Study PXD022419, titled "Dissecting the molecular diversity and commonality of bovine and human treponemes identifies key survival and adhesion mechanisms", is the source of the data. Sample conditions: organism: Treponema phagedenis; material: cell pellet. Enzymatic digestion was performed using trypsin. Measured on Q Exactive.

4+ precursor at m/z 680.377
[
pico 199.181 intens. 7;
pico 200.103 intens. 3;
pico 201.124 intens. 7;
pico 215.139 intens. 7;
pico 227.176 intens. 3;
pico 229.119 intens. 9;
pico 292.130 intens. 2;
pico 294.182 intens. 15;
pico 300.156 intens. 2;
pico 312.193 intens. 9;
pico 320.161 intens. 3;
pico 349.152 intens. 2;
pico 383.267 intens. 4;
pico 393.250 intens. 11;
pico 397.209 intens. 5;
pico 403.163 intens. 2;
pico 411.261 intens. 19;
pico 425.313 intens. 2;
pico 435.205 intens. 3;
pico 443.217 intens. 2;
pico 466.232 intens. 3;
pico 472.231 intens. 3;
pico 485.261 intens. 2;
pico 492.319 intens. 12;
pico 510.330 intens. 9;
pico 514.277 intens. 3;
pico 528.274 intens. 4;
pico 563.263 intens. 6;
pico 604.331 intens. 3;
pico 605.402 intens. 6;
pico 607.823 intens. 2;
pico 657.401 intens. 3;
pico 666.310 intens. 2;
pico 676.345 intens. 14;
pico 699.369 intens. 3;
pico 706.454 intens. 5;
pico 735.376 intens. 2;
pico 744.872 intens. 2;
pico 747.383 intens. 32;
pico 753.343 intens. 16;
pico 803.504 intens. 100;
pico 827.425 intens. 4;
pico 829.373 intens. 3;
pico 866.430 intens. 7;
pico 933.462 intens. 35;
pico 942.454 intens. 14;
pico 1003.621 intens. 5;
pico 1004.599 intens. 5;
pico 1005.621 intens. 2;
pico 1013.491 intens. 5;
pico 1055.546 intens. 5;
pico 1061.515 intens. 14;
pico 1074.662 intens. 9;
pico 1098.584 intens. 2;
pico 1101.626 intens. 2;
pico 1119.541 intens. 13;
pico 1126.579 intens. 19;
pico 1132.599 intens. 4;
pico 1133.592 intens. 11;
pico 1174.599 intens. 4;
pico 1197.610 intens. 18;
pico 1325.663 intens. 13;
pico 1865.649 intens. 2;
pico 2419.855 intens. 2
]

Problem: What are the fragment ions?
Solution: 294.182 y(2), 393.250 y(3), 492.319 y(4), 605.402 y(5), 706.454 y(6), 803.504 y(7), 1003.621 y(9), 1074.662 y(10), 229.119 b(2), 443.217 b(4), 699.369 b(6), 827.425 b(7), 942.454 b(8), 1055.546 b(9), 528.274 b(9)++, 1126.579 b(10), 1197.610 b(11), 1325.663 b(12), 744.872 b(13)++, 201.124 a(2), 1098.584 a(10), 200.103 internal AQ, 215.139 internal TI, 292.130 internal QY, 300.156 internal DLA, 312.193 internal IPT, 320.161 internal YGV, 349.152 internal QYG, 411.261 internal PTIV, 510.330 internal PTIVV, 657.401 internal PTIVVF

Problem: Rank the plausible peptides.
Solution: IDVDKQQDLAAQYGVASIPTIVVFK, 99%

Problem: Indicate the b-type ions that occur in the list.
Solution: b2, b4, b6, b7, b8, b9, b10, b11, b12 and b13.

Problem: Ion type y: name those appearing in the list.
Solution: y2, y3, y4, y5, y6, y7, y9 and y10.

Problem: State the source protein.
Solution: Thioredoxin (trxA, A0A0B7GX02, Treponema phagedenis), residues 56 to 80.